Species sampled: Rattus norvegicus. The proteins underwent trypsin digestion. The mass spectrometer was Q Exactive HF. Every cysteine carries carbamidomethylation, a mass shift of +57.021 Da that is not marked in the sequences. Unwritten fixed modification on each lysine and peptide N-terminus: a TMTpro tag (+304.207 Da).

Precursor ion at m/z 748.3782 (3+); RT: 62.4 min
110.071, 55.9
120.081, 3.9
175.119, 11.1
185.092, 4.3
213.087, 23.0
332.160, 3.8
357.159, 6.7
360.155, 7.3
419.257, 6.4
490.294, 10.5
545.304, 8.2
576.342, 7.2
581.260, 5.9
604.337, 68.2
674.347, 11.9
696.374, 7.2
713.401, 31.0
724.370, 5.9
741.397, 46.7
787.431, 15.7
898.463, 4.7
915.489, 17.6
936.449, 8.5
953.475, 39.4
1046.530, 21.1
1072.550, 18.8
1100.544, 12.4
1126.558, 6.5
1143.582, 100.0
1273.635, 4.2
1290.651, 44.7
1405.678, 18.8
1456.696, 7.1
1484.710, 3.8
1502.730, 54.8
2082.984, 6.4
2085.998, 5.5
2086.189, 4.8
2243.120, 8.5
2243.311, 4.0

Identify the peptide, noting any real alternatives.
NANHPDFPMQIEQLER
Posterior probability: 0.99

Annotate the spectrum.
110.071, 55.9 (immonium H)
120.081, 3.9 (immonium F)
175.119, 11.1 (y1)
185.092, 4.3 (int. PD-CO)
213.087, 23.0 (int. PD)
332.160, 3.8 (none)
357.159, 6.7 (int. PMQ)
360.155, 7.3 (int. PDF)
419.257, 6.4 (b1)
490.294, 10.5 (b2)
545.304, 8.2 (y4)
576.342, 7.2 (a3)
581.260, 5.9 (none)
604.337, 68.2 (b3)
674.347, 11.9 (y5)
696.374, 7.2 (none)
713.401, 31.0 (a4)
724.370, 5.9 (b4-NH3)
741.397, 46.7 (b4)
787.431, 15.7 (y6)
898.463, 4.7 (y7-NH3)
915.489, 17.6 (y7)
936.449, 8.5 (b6-NH3)
953.475, 39.4 (b6)
1046.530, 21.1 (y8)
1072.550, 18.8 (a7)
1100.544, 12.4 (b7)
1126.558, 6.5 (y9-NH3)
1143.582, 100.0 (y9)
1273.635, 4.2 (y10-NH3)
1290.651, 44.7 (y10)
1405.678, 18.8 (y11)
1456.696, 7.1 (b10)
1484.710, 3.8 (y12-H2O)
1502.730, 54.8 (y12)
2082.984, 6.4 (none)
2085.998, 5.5 (none)
2086.189, 4.8 (none)
2243.120, 8.5 (parent)
2243.311, 4.0 (none)

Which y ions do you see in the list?
y1, y4, y5, y6, y7, y8, y9, y10, y11 and y12.